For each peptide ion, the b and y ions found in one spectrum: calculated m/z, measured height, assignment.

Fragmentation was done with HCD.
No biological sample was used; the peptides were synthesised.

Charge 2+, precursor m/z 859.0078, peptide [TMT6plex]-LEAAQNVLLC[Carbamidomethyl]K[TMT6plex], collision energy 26
343.254=68 <b1>
376.276=57 <y1>
472.297=96 <b2>
536.306=100 <y2>
543.334=57 <b3>
614.371=57 <b4>
649.390=70 <y3>
687.884=2 <y10++>
742.430=54 <b5>
762.474=84 <y4>
856.473=49 <b6>
861.543=29 <y5>
955.541=80 <b7>
975.586=52 <y6>
1068.625=61 <b8>
1103.644=42 <y7>
1174.682=47 <y8>
1181.709=54 <b9>
1245.719=55 <y9>
1341.740=21 <b10>
1374.761=50 <y10>

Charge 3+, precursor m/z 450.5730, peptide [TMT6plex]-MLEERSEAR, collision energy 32
175.119=38 <y1>
246.156=44 <y2>
309.670=18 <y5++>
361.211=12 <b1>
374.191=100 <y6++>
375.199=9 <y3>
444.744=9 <b5++>
462.231=19 <y4>
474.295=20 <b2>
488.260=2 <b6++>
495.254=5 <y8++>
552.781=45 <b7++>
588.300=14 <b8++>
603.337=48 <b3>
732.380=5 <b4>

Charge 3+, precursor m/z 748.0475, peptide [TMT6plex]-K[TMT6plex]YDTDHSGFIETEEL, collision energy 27
132.102=15 <y1>
261.145=14 <y2>
390.187=6 <y3>
433.263=18 <b3++>
491.235=7 <y4>
541.300=33 <b5++>
587.428=5 <b1>
609.830=35 <b6++>
620.277=3 <y5>
653.346=20 <b7++>
681.856=33 <b8++>
755.391=100 <b9++>
811.933=56 <b10++>
865.518=5 <b3>
876.454=61 <b11++>
926.978=9 <b12++>
991.499=23 <b13++>
1056.020=7 <b14++>
1081.593=6 <b5>

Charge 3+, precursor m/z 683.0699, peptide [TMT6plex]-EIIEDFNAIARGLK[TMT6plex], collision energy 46
351.745=2 <y4++>
359.213=100 <b1>
376.276=39 <y1>
387.263=2 <y5++>
443.805=2 <y6++>
472.297=63 <b2>
479.324=3 <y7++>
489.360=9 <y2>
536.345=2 <y8++>
546.381=40 <y3>
585.381=35 <b3>
609.880=24 <y9++>
667.393=4 <y10++>
702.482=2 <y4>
714.424=18 <b4>
731.914=3 <y11++>
751.414=2 <b11++>
773.519=3 <y5>
788.456=4 <y12++>
829.450=65 <b5>
844.998=3 <y13++>
886.604=1 <y6>
957.641=2 <y7>
976.519=12 <b6>
1071.684=3 <y8>
1090.562=7 <b7>
1161.599=7 <b8>
1218.752=5 <y9>
1274.683=1 <b9>
1333.779=3 <y10>
1462.822=3 <y11>
1575.906=1 <y12>

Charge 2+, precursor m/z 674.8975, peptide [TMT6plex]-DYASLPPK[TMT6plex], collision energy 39
345.197=36 <b1>
376.276=56 <y1>
473.328=30 <y2>
508.260=18 <b2>
570.381=100 <y3>
579.298=22 <b3>
666.330=56 <b4>
683.465=7 <y4>
770.497=5 <y5>
779.414=29 <b5>
841.534=4 <y6>
876.466=2 <b6>
1004.598=2 <y7>

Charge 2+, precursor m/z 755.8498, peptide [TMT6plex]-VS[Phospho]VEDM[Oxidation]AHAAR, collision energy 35
175.119=35 <y1>
246.156=6 <y2>
317.193=6 <y3>
329.239=30 <b1>
454.252=6 <y4>
496.237=4 <b2>
525.289=8 <y5>
672.325=12 <y6>
724.348=100 <b4>
839.375=5 <b5>
916.394=4 <y8>
1015.463=4 <y9>

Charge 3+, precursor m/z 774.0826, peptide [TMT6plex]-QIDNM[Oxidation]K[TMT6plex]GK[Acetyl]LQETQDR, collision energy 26
175.119=100 <y1>
290.146=4 <y2>
358.229=29 <b1>
418.204=5 <y3>
471.313=14 <b2>
519.252=34 <y4>
586.340=90 <b3>
602.842=20 <b6++>
631.352=8 <b7++>
648.295=8 <y5>
700.383=11 <b4>
716.405=35 <b8++>
737.415=20 <y10++>
776.353=15 <y6>
810.932=5 <y11++>
836.976=28 <b10++>
867.954=87 <y12++>
889.437=10 <y7>
901.498=32 <b11++>
925.467=8 <y13++>
952.022=8 <b12++>
982.009=22 <y14++>
1016.051=5 <b13++>
1073.564=78 <b14++>
1116.564=6 <y9>

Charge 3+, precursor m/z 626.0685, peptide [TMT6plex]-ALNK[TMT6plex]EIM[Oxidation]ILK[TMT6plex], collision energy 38
301.207=32 <b1>
376.276=100 <y1>
414.291=15 <b2>
443.300=13 <b4++>
489.360=88 <y2>
507.821=93 <b5++>
528.334=8 <b3>
564.363=62 <b6++>
602.444=23 <y3>
637.881=20 <b7++>
694.423=37 <b8++>
731.957=5 <y8++>
749.479=10 <y4>
750.965=15 <b9++>
788.499=27 <y9++>
1127.719=3 <b6>
1500.922=3 <b9>

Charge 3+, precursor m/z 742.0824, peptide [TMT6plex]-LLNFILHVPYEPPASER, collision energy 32
175.119=5 <y1>
328.672=3 <y6++>
343.254=2 <b1>
456.338=1 <b2>
523.251=7 <y9++>
540.842=91 <b7++>
559.283=2 <y5>
570.381=7 <b3>
572.785=2 <y10++>
590.376=31 <b8++>
641.315=1 <y11++>
656.336=38 <y6>
717.450=20 <b4>
720.434=1 <b10++>
784.956=3 <b11++>
830.534=29 <b5>
943.618=65 <b6>
948.442=4 <y8>
1045.495=100 <y9>
1080.677=4 <b7>
1144.563=7 <y10>
1179.745=2 <b8>
1281.622=2 <y11>

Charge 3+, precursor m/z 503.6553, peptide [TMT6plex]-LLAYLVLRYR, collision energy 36
175.119=41 <y1>
304.187=8 <y4++>
338.182=17 <y2>
343.254=19 <b1>
353.722=7 <y5++>
410.264=6 <y6++>
456.338=29 <b2>
491.795=6 <y7++>
494.283=6 <y3>
527.375=92 <b3>
583.856=26 <y9++>
586.392=14 <b8++>
607.367=14 <y4>
667.924=8 <b9++>
690.439=100 <b4>
706.436=11 <y5>
803.523=45 <b5>
819.520=10 <y6>
902.591=8 <b6>
982.583=7 <y7>
1053.620=5 <y8>

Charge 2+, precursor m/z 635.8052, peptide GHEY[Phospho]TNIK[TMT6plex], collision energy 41
195.088=100 <b2>
324.130=31 <b3>
376.276=50 <y1>
489.360=14 <y2>
567.160=6 <b4>
603.403=18 <y3>
607.294=3 <y7++>
704.450=15 <y4>
782.250=4 <b6>
947.480=7 <y5>
1076.523=4 <y6>

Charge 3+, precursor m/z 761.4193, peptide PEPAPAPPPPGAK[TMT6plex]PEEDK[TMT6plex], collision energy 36
227.103=37 <b2>
324.155=12 <b3>
376.276=15 <y1>
395.193=14 <b4>
491.303=2 <y2>
492.245=2 <b5>
563.282=4 <b6>
602.353=2 <y6++>
620.345=2 <y3>
637.871=1 <y7++>
666.382=6 <y8++>
714.909=30 <y9++>
749.388=2 <y4>
763.435=100 <y10++>
811.961=71 <y11++>
846.441=14 <y5>
860.488=78 <y12++>
896.006=4 <y13++>
944.533=3 <y14++>
1203.698=2 <y6>
1274.736=1 <y7>
1331.757=2 <y8>
1428.810=7 <y9>
1525.863=12 <y10>
1622.915=4 <y11>

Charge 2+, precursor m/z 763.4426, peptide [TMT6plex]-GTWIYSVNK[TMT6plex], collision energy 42
287.192=35 <b1>
376.276=39 <y1>
388.239=84 <b2>
490.319=47 <y2>
574.319=100 <b3>
589.387=18 <y3>
676.419=30 <y4>
687.403=58 <b4>
839.482=31 <y5>
850.466=29 <b5>
937.498=21 <b6>
952.567=9 <y6>
1036.567=4 <b7>
1138.646=2 <y7>
1150.609=3 <b8>
1239.693=1 <y8>

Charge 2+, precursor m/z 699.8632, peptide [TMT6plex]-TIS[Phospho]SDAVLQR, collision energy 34
175.119=69 <y1>
303.178=7 <y2>
331.218=35 <b1>
416.262=6 <y3>
444.302=19 <b2>
515.330=5 <y4>
586.367=100 <y5>
788.426=17 <y7>
884.396=5 <b6>
983.465=8 <b7>